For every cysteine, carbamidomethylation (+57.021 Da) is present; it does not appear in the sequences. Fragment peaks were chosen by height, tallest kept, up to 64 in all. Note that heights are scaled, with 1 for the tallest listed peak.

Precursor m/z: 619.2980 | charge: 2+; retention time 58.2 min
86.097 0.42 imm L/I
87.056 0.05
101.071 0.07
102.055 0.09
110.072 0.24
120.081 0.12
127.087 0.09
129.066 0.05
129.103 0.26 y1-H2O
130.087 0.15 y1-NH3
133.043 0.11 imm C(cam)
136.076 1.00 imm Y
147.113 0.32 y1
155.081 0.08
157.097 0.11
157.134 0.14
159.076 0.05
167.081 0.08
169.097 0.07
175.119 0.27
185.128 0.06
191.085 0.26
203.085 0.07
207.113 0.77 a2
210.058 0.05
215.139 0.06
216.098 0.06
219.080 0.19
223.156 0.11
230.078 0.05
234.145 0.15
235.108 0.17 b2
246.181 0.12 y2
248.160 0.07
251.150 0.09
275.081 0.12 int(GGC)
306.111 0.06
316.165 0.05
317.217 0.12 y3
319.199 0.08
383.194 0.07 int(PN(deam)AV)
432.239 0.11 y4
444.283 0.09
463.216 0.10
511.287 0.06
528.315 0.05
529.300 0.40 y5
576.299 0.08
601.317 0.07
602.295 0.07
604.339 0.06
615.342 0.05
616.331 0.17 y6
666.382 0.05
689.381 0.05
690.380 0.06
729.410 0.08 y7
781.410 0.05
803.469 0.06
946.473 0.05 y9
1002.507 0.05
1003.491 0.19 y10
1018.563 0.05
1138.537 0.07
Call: AYGGCLSPN(deam)AVK (98%)
Monoisotopic mass: 1236.5809 Da; Share of listed intensity explained: 54%; Source protein: Large ribosomal subunit protein eL34 (rpl-34, A3QMC5); Measured neutral mass: 1236.581 Da; Stretches of unproven order: A1-Y2, G4-C5

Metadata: Species listed for the study: Caenorhabditis elegans and Homo sapiens. Proteins were subjected to digestion with trypsin. Fragmentation: HCD; instrument: Q Exactive HF.